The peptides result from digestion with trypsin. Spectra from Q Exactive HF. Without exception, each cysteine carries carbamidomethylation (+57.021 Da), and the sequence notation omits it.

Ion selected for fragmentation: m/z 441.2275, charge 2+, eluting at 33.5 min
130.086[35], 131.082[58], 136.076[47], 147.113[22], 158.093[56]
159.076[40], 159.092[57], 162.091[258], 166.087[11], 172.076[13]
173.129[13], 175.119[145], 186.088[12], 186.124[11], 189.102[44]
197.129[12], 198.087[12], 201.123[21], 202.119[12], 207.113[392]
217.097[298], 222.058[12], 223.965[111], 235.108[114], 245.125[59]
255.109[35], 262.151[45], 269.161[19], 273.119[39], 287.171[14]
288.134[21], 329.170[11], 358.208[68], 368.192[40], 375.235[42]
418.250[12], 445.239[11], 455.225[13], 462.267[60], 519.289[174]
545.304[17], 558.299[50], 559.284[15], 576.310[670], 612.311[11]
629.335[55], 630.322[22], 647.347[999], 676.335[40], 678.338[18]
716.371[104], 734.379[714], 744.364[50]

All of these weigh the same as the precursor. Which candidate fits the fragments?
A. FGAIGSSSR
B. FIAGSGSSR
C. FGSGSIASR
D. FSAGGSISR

Choice D, FSAGGSISR.

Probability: 99%
Annotated peaks: 131.082 is internal-SA-CO | 158.093 is y1-NH3+ | 159.076 is internal-SA | 173.129 is internal-SI-CO | 175.119 is y1+ | 186.088 is internal-AGG | 201.123 is internal-SI | 207.113 is a2+ | 217.097 is b2-H2O+ | 235.108 is b2+ | 245.125 is y2-NH3+ | 262.151 is y2+ | 273.119 is internal-SAGG | 288.134 is b3-H2O+ | 358.208 is y3-NH3+ | 375.235 is y3+ | 445.239 is y4-NH3+ | 462.267 is y4+ | 519.289 is y5+ | 558.299 is y6-H2O+ | 559.284 is y6-NH3+ | 576.310 is y6+ | 629.335 is y7-H2O+ | 630.322 is y7-NH3+ | 647.347 is y7+ | 716.371 is y8-H2O+ | 734.379 is y8+